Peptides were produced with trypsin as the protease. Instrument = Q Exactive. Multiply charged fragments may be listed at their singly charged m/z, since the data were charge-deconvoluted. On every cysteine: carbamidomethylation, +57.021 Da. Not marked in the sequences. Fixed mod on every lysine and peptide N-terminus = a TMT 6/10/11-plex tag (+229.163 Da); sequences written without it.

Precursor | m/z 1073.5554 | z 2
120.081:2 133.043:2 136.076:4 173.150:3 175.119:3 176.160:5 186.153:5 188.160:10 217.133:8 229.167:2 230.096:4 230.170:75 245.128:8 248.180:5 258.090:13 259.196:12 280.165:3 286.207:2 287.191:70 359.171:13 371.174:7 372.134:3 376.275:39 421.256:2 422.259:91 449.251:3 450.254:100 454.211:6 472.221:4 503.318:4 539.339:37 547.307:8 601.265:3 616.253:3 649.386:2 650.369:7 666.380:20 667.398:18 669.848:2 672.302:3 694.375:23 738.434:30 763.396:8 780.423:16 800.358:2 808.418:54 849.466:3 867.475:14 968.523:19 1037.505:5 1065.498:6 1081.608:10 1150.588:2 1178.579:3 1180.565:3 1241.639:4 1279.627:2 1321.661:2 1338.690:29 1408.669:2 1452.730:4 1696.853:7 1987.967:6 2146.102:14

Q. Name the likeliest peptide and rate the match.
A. GYPFNPCLTEAQYK
Confidence: 99%
Next best: none

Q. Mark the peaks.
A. immonium F = 120.081; immonium C(cam) = 133.043; immonium Y = 136.076; PF-CO internal = 217.133; PC-CO internal = 230.096; cleaved tag = 230.170; PF internal = 245.128; PC internal = 258.090; a(1) = 259.196; b(1) = 287.191; PFN internal = 359.171; PCL internal = 371.174; NPC internal = 372.134; y(1) = 376.275; a(2) = 422.259; b(2) = 450.254; PCLT internal = 472.221; y(2) = 539.339; b(3) = 547.307; PCLTE internal = 601.265; PFNPC internal = 616.253; y(3)-H2O = 649.386; y(3)-NH3 = 650.369; a(4) = 666.380; y(3) = 667.398; y(9)^2 = 669.848; PCLTEA internal = 672.302; b(4) = 694.375; y(4) = 738.434; a(5) = 780.423; b(5) = 808.418; y(5)-H2O = 849.466; y(5) = 867.475; y(6) = 968.523; a(7) = 1037.505; b(7) = 1065.498; y(7) = 1081.608; a(8) = 1150.588; b(8) = 1178.579; y(8) = 1241.639; b(9) = 1279.627; y(9)-NH3 = 1321.661; y(9) = 1338.690; b(10) = 1408.669; y(10) = 1452.730; y(12) = 1696.853; precursor = 2146.102